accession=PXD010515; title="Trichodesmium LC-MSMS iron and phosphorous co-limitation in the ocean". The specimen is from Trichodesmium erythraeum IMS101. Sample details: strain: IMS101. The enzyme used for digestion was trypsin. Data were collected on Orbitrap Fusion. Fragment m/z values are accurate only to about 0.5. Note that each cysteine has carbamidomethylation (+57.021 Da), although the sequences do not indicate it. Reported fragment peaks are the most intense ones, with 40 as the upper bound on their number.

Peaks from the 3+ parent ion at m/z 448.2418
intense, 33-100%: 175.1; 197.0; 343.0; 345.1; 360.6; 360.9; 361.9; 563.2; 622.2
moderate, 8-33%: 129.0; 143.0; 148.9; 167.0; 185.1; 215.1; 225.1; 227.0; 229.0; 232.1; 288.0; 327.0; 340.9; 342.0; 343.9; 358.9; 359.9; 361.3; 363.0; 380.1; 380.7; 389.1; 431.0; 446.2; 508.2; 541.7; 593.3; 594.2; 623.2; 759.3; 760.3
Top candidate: EIEVIHNYLGR, very high, 99%
PTMs: none
Intensity explained: 37%
Bond coverage: 6 of 10
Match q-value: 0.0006
Protein match: Membrane attack complex component/perforin/complement C9 (Tery_0815, Q117U3)
Species: Trichodesmium erythraeum
Order not fixed by the main ion series: E1-I5
Fragment ions:
175.1  y(1)
215.1  a(2) or y(2)-NH3
225.1  b(2)-H2O
232.1  y(2)
345.1  y(3)
360.9  b(6)²⁺
380.1  y(6)²⁺
508.2  y(4)
622.2  y(5)
623.2  y(5) iso1
759.3  y(6)
760.3  y(6) iso1